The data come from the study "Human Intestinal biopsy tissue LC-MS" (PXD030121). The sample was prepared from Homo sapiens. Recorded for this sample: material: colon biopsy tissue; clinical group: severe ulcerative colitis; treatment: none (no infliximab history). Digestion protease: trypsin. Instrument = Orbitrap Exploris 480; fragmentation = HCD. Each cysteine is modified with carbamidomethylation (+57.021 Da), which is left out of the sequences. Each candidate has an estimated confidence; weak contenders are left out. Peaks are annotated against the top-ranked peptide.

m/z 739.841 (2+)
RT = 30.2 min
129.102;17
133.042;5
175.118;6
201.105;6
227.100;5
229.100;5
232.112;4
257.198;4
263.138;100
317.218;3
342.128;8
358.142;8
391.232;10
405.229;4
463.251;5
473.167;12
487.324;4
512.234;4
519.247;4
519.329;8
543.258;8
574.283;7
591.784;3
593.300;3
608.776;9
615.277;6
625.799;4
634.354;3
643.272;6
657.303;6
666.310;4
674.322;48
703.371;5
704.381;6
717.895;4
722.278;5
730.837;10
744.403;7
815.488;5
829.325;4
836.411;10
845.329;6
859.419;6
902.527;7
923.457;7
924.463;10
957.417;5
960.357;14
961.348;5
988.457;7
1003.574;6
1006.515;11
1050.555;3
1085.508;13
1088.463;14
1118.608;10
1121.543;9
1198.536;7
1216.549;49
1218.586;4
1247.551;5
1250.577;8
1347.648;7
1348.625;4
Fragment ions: 263.14 [y2], 391.23 [y3], 519.33 [y4], 634.35 [y5], 836.41 [y7], 1006.52 [y9], 1121.54 [y10], 1250.58 [y11], 625.80 [y11++], 1347.65 [y12], 674.32 [y12++], 229.10 [b2], 358.14 [b3], 473.17 [b4], 643.27 [b6], 845.33 [b8], 960.36 [b9], 1088.46 [b10], 1216.55 [b11], 608.78 [b11++], 657.30 [b12++], 1198.54 [b11-H2O], 201.11 [a2], 615.28 [a6], 730.84 [p-H2O++], 227.10 [internal PE], 257.20 [internal KK], 342.13 [internal PED], 512.23 [internal PEDGL]
Hits: {"MPEDGLSDDKKPF": "almost certain"}
PTMs: none
Calculated mass: 1477.6759 Da
Specificity: one end was not made by the enzyme
Residues the ladder does not order: G5-L6, S7-D8